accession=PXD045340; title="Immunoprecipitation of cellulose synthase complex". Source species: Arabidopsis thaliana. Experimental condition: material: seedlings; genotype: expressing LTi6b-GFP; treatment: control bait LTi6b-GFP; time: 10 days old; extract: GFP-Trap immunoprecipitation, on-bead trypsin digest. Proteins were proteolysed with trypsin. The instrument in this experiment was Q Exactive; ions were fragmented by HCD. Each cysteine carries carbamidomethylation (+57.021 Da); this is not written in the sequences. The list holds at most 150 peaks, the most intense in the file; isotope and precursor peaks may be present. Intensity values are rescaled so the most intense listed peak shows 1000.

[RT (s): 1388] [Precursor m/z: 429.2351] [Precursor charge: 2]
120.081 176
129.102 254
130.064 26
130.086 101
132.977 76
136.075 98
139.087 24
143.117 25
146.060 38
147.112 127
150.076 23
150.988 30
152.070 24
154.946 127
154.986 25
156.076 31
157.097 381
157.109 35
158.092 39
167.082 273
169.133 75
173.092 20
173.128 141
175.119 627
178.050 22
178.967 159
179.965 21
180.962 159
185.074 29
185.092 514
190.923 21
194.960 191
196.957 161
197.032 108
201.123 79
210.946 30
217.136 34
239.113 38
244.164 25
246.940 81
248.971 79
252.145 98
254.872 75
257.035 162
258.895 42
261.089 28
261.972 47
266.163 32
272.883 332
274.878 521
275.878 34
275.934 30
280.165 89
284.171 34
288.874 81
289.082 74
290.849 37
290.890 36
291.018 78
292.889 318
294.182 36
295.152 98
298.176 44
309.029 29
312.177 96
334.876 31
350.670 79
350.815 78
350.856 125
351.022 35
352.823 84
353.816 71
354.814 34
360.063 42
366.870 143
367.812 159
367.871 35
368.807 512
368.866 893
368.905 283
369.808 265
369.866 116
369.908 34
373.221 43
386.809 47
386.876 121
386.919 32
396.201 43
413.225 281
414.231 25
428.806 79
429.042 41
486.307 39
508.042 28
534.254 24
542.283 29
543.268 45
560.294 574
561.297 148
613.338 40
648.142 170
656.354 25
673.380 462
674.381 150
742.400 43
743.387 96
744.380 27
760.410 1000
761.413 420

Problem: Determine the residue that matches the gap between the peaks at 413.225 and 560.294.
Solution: With a residue mass of 147.068, phenylalanine (F) matches the gap of 147.069.

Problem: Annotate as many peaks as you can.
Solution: 120.081: imm F, 157.097: a2+, 157.109: y1-H2O+, 158.092: y1-NH3+, 167.082: b2-H2O+, 175.119: y1+, 185.092: b2+, 280.165: b3-H2O+, 295.152: y2-NH3+, 298.176: b3+, 312.177: y2+, 396.201: y3-NH3+, 413.225: y3+, 414.231: y3+ isotope, 542.283: y4-H2O+, 543.268: y4-NH3+, 560.294: y4+, 561.297: y4+ isotope, 656.354: y5-NH3+, 673.380: y5+, 674.381: y5+ isotope, 742.400: y6-H2O+, 743.387: y6-NH3+, 760.410: y6+, 761.413: y6+ isotope

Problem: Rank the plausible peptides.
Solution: PSIFTHR
Probability: 99%

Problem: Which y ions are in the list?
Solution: y1, y2, y3, y4, y5 and y6.